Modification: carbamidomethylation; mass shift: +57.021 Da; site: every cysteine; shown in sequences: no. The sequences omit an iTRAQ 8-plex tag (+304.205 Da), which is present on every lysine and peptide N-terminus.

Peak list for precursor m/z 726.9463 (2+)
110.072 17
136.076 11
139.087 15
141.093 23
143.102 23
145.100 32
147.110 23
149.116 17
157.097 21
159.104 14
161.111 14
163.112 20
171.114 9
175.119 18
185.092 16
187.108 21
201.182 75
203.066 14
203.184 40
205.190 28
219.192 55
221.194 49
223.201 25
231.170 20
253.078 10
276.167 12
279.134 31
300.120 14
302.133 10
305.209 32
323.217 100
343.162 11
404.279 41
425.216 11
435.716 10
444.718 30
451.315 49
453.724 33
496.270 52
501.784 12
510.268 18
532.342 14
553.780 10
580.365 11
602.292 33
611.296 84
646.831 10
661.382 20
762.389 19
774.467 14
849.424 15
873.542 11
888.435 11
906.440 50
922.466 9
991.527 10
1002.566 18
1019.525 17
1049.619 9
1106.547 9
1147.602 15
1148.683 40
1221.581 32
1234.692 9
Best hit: VQELVEK
Assignment confidence: 0.65
Other contenders: another sequence or form [0.35]
Neutral mass: 1451.878 Da
Peak annotations: y1 at 451.315 | y2 at 580.365 | y6 at 1049.619 | b1 at 404.279 | b2 at 532.342 | b3 at 661.382 | b4 at 774.467 | b5 at 873.542 | b6 at 1002.566

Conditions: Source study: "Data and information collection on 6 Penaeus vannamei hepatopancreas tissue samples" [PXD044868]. The material is from Penaeus vannamei. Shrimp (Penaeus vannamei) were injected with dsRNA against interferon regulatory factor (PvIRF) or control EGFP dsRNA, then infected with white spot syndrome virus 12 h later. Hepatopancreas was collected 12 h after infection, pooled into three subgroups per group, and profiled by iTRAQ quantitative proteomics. Sample details: material: hepatopancreas; treatment: white spot syndrome virus infection; time: 12 h post infection. The digestion used trypsin. Acquisition was done on Q Exactive HF.